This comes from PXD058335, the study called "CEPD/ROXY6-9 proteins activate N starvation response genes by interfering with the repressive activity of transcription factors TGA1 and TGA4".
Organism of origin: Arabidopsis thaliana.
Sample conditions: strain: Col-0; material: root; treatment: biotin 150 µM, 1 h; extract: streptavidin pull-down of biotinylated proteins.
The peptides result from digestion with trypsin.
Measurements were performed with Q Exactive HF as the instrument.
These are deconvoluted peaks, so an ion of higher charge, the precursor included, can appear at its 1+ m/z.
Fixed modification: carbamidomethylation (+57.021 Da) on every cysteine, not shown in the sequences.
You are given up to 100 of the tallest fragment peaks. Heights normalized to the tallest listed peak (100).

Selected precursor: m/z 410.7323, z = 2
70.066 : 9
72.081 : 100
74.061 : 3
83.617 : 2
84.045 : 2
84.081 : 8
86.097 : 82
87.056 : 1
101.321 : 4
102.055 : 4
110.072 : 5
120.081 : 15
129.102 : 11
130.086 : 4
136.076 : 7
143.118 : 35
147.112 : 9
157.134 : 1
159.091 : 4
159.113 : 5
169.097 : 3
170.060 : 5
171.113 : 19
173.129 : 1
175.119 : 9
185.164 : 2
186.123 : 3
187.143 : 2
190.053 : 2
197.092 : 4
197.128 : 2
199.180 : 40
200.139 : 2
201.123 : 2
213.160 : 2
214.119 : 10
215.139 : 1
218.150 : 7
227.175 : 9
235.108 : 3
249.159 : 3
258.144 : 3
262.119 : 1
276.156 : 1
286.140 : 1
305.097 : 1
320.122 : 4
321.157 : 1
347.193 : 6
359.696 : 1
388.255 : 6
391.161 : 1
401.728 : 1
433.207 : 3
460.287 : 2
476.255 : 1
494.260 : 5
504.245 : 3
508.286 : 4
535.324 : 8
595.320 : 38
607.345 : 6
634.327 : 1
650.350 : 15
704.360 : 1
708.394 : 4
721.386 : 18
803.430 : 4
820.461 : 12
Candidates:
- VADFGLAK [probable]
- VADFGIAK [outside chance]
Formula: C38H61N9O11
Calculated monoisotopic mass: 819.4491 Da
Matched intensity: 62%
Residues the ladder does not order: G5-L6
Fragment assignments (first sequence): 72.081 = immonium V, 86.097 = immonium L/I, 143.118 = a2, 171.113 = b2, 721.386 = y7, 120.081 = immonium F, 650.350 = y6, 820.461 = precursor, 129.102 = y1-H2O, 147.112 = y1, 535.324 = y5, 84.081 = immonium K-NH3, 218.150 = y2, 388.255 = y4, 320.122 = int. DFG, 130.086 = y1-NH3, 258.144 = a3, 433.207 = b4, 200.139 = y2-H2O, 201.123 = y2-NH3, 391.161 = int. ADFG, 286.140 = b3, 704.360 = y7-NH3, 401.728 = precursor-H2O++